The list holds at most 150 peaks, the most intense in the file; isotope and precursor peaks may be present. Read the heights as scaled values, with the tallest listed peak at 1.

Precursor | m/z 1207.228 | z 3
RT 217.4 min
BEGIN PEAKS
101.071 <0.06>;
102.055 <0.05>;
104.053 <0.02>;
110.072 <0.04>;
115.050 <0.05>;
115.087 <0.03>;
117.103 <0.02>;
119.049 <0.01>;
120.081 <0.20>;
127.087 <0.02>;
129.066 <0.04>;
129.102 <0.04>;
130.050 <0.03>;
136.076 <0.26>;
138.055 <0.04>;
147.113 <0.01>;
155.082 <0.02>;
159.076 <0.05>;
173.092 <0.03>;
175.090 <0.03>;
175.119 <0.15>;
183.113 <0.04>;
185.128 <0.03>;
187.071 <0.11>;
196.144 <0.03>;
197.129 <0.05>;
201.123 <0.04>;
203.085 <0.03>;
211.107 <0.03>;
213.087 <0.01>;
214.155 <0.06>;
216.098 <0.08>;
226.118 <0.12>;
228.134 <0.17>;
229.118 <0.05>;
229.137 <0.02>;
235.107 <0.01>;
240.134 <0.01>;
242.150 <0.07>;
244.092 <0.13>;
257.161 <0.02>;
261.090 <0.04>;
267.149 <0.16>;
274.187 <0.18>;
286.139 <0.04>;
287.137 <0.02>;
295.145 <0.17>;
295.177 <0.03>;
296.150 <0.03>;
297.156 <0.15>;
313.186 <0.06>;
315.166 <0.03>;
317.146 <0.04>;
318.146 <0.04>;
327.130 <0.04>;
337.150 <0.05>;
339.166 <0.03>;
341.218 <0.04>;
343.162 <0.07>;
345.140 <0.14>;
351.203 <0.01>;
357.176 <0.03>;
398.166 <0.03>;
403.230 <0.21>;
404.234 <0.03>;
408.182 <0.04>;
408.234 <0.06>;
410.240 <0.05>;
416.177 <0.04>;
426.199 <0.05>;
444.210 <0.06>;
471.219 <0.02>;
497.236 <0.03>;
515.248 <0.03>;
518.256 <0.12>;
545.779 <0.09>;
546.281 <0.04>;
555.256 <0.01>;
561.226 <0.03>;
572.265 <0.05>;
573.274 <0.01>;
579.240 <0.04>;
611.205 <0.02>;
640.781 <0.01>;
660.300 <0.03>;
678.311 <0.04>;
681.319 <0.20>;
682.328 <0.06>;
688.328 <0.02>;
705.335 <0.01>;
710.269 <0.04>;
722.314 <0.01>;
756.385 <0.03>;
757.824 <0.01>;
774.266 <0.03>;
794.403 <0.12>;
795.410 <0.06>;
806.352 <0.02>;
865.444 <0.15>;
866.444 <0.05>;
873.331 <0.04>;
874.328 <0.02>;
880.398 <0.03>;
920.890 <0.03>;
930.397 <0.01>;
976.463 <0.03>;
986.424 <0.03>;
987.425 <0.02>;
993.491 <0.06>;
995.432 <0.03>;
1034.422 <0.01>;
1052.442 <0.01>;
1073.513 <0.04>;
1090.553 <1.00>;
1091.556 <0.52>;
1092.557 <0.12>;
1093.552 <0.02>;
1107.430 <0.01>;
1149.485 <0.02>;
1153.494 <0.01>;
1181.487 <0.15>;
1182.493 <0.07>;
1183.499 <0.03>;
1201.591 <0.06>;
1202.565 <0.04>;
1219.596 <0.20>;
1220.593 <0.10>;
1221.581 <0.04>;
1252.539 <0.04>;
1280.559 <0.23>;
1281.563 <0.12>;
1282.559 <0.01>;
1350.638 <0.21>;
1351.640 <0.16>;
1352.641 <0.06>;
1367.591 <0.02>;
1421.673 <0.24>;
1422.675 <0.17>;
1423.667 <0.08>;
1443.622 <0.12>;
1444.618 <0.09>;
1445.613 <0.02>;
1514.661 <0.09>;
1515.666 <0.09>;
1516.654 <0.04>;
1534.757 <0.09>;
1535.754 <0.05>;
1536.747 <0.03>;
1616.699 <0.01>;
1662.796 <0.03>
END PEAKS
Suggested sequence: FFLYGDHDGEVYATGGEVQIAMEPQALYDEVR [99%]
Formula: C163H235N39O53S; Calculated mass: 3618.6613 Da; Matched intensity: 83%; Observed mass: 3618.662 Da; Stretches of unproven order: L3-H7, T14-Q19
Assigned peaks: {"175.119": "y1 +R", "274.187": "y2 +V", "403.230": "y3 +E", "518.256": "y4 +D", "681.319": "y5 +Y", "794.403": "y6 +L", "865.444": "y7 +A", "993.491": "y8 +Q", "1090.553": "y9 +P", "545.779": "y9²⁺", "1219.596": "y10 +E", "1350.638": "y11 +M", "1421.673": "y12 +A", "1534.757": "y13 +I", "295.145": "b2 +FF", "880.398": "b7", "995.432": "b8 +D", "1052.442": "b9 +G", "1181.487": "b10 +E", "1280.559": "b11 +V", "640.781": "b11²⁺", "1443.622": "b12 +Y", "722.314": "b12²⁺", "1514.661": "b13 +A", "257.161": "y2-NH3", "1201.591": "y10-H2O", "1202.565": "y10-NH3", "920.890": "b17-H2O²⁺", "267.149": "a2", "1153.494": "a10", "115.050": "internal-GG", "155.082": "internal-AT-H2O", "159.076": "internal-TG", "173.092": "internal-AT", "175.090": "internal-AM-CO", "185.128": "internal-IA", "187.071": "internal-GE", "201.123": "internal-EV-CO", "203.085": "internal-AM", "211.107": "internal-EV-H2O", "214.155": "internal-QI-CO", "216.098": "internal-TGG", "226.118": "internal-PQ", "228.134": "internal-VQ", "229.118": "internal-EV", "235.107": "internal-YA", "242.150": "internal-QI", "244.092": "internal-GGE", "261.090": "internal-ME", "286.139": "internal-GEV", "287.137": "internal-ATGG", "297.156": "internal-PQA", "313.186": "internal-QIA", "339.166": "internal-EVQ-H2O", "341.218": "internal-VQI", "343.162": "internal-GGEV", "345.140": "internal-TGGE", "357.176": "internal-EVQ", "410.240": "internal-PQAL", "426.199": "internal-EPQA", "688.328": "internal-PQALYD", "101.071": "imm Q", "102.055": "imm E", "104.053": "imm M", "110.072": "imm H", "120.081": "imm F", "136.076": "imm Y", "229.137": "internal-VQ 13C", "296.150": "b2 13C", "404.234": "y3 13C", "546.281": "y9²⁺ 13C", "682.328": "y5 13C", "795.410": "y6 13C", "866.444": "y7 13C", "1091.556": "y9 13C", "1092.557": "y9 13C2", "1093.552": "y9 13C3", "1182.493": "b10 13C", "1183.499": "b10 13C2", "1220.593": "y10 13C", "1281.563": "b11 13C", "1282.559": "b11 13C2", "1351.640": "y11 13C", "1352.641": "y11 13C2", "1422.675": "y12 13C", "1423.667": "y12 13C2", "1444.618": "b12 13C", "1445.613": "b12 13C2", "1515.666": "b13 13C", "1535.754": "y13 13C", "1536.747": "y13 13C2"}

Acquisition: Species sampled: Homo sapiens. Sample details: material: peripheral blood mononuclear cells; treatment: untreated control; extract: nuclear proteins; method: Q Exactive LC-MS/MS. Digestion: trypsin. Tandem mass spectra were obtained by HCD.